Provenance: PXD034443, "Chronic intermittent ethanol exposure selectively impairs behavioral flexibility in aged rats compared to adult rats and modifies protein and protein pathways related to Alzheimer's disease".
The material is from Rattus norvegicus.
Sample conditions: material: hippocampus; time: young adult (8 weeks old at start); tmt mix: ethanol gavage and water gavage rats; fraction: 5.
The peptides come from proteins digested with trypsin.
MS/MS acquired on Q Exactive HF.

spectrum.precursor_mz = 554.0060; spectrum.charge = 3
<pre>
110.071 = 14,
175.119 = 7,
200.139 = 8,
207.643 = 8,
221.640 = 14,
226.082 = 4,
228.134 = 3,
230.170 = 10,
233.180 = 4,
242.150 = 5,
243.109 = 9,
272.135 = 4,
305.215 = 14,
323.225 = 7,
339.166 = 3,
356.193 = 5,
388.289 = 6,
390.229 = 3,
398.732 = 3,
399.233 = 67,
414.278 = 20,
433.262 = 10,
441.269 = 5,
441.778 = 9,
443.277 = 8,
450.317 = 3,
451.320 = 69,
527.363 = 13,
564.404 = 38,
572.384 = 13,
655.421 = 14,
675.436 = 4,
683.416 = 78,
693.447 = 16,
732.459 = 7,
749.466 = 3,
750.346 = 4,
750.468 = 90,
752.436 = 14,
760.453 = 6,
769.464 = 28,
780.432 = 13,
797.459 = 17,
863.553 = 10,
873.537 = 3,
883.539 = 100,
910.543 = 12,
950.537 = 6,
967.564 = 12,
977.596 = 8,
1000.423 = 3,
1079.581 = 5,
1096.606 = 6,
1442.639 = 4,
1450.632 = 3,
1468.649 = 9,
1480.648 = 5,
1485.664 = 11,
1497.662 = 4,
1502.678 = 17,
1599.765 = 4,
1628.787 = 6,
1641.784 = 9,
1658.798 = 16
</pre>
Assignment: (+304.21)-HIQNIGEIK(+304.21) (confidence 99%)
Theoretical neutral mass: 1658.9965 Da
Error: -0.2 ppm
Explained intensity: 65%
Cleavages seen: 7 of 8
Order not shown by the fragments: I2-Q3
Peak labels:
750.468: y4
683.416: b3
451.320: y1
399.233: b4++
564.404: y2
769.464: a4
414.278: a1
797.459: b4
693.447: y3
221.640: b1++
655.421: a3
110.071: imm(H)
305.215: intact tag
780.432: b4-NH3
527.363: a2
967.564: b6
910.543: b5
863.553: y5
243.109: QN internal
977.596: y6
200.139: NI-CO internal
732.459: y4-H2O
1096.606: b7
950.537: b6-NH3
1079.581: b7-NH3
356.193: IQN internal
242.150: IQ internal
675.436: y3-H2O
228.134: NI internal
390.229: b4-H2O++